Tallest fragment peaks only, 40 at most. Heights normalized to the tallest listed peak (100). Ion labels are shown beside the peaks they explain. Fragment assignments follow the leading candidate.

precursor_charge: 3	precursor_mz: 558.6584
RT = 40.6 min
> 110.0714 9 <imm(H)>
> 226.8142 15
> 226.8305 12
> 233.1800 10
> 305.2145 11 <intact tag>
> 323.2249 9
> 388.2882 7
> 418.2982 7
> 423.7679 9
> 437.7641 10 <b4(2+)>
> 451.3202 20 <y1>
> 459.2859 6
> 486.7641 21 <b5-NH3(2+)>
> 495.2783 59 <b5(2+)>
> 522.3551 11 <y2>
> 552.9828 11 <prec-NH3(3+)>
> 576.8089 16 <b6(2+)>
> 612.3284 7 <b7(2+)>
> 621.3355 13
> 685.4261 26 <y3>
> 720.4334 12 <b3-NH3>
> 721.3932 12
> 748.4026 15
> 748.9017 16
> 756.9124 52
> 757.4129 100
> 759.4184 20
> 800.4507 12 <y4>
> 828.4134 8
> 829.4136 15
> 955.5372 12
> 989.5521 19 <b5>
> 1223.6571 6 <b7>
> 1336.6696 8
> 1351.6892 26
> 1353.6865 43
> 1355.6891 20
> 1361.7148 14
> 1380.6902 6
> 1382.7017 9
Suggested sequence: (+304.21)-RLYHDYAK(+304.21)
Confidence: 98%
Could also be: -
Error: -0.7 ppm
Stretches of unproven order: R1-H4

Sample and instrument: Cleavage enzyme: trypsin. Which instrument? Orbitrap Fusion Lumos.